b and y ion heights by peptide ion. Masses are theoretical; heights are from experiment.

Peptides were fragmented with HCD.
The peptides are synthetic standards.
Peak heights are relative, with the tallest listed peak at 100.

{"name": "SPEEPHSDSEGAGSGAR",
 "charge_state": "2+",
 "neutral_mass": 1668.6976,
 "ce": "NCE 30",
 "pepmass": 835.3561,
 "masses": [185.092, 314.135, 443.177, 565.745, 575.290, 614.271, 677.289, 678.792, 743.314, 791.364, 791.840, 906.391, 993.423, 1130.482, 1227.535, 1356.578],
 "heights": [12, 32, 48, 28, 12, 100, 12, 20, 24, 24, 20, 16, 40, 16, 84, 8],
 "label": ["b2", "b3", "b4", "y12++", "y7", "y13++", "b6", "y14++", "y15++", "y9", "y16++", "y10", "y11", "y12", "y13", "y14"]}

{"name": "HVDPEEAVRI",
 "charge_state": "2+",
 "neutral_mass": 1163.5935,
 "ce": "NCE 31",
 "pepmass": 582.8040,
 "masses": [237.135, 352.162, 407.227, 458.309, 517.257, 587.351, 707.299, 716.394, 778.337, 813.446, 928.473, 1027.542],
 "heights": [42, 21, 3, 5, 2, 6, 1, 2, 3, 100, 60, 21],
 "label": ["b2", "b3", "y7++", "y4", "b9++", "y5", "b6", "y6", "b7", "y7", "y8", "y9"]}

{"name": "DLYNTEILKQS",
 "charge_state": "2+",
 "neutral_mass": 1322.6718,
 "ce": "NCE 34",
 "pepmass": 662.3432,
 "masses": [106.050, 229.118, 234.108, 362.203, 392.182, 475.287, 506.225, 588.372, 607.272, 717.414, 736.315, 818.462, 849.399, 932.505, 1095.568],
 "heights": [13, 81, 51, 100, 15, 38, 6, 17, 8, 9, 8, 13, 4, 15, 8],
 "label": ["y1", "b2", "y2", "y3", "b3", "y4", "b4", "y5", "b5", "y6", "b6", "y7", "b7", "y8", "y9"]}

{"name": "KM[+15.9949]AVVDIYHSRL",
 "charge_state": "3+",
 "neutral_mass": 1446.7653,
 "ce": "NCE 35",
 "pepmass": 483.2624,
 "masses": [132.102, 256.651, 276.138, 288.203, 330.673, 338.182, 347.175, 375.235, 394.724, 446.243, 452.238, 501.772, 512.294, 545.312, 551.306, 586.825, 660.339, 675.357, 773.423, 788.441, 903.468, 936.486, 1002.537, 1101.605, 1172.642],
 "heights": [5, 43, 4, 4, 2, 25, 3, 48, 13, 20, 9, 12, 100, 7, 5, 8, 38, 67, 9, 17, 30, 2, 21, 5, 2],
 "label": ["y1", "y4++", "b2", "y2", "b6++", "y5++", "b3", "y3", "y6++", "b4", "y7++", "y8++", "y4", "b5", "y9++", "y10++", "b6", "y5", "b7", "y6", "y7", "b8", "y8", "y9", "y10"]}

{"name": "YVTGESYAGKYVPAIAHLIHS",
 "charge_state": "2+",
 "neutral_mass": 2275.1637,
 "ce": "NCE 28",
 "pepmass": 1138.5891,
 "masses": [243.109, 263.139, 356.193, 364.187, 421.208, 469.277, 550.251, 606.336, 637.283, 677.373, 790.457, 800.346, 820.451, 835.925, 861.494, 863.967, 871.383, 904.454, 928.405, 956.999, 958.547, 960.996, 1007.523, 1017.538, 1056.500, 1057.057, 1057.615, 1086.068, 1219.563, 1220.679, 1318.631, 1348.774, 1405.795, 1476.832, 1486.721, 1599.805, 1639.896, 1670.842, 1726.927, 1807.901, 1920.985],
 "heights": [59, 11, 32, 5, 2, 19, 10, 23, 9, 29, 6, 7, 4, 6, 4, 18, 17, 53, 4, 18, 100, 91, 49, 86, 17, 4, 26, 70, 26, 36, 59, 10, 33, 18, 4, 11, 5, 12, 5, 8, 7],
 "label": ["y2", "b2", "y3", "b3", "b4", "y4", "b5", "y5", "b6", "y6", "y7", "b7", "y15++", "b16++", "y8", "y16++", "b8", "b17++", "b9", "y18++", "y9", "b18++", "y19++", "b19++", "b10", "y20++", "y10", "b20++", "b11", "y11", "b12", "y12", "y13", "y14", "b14", "b15", "y15", "b16", "y16", "b17", "b18"]}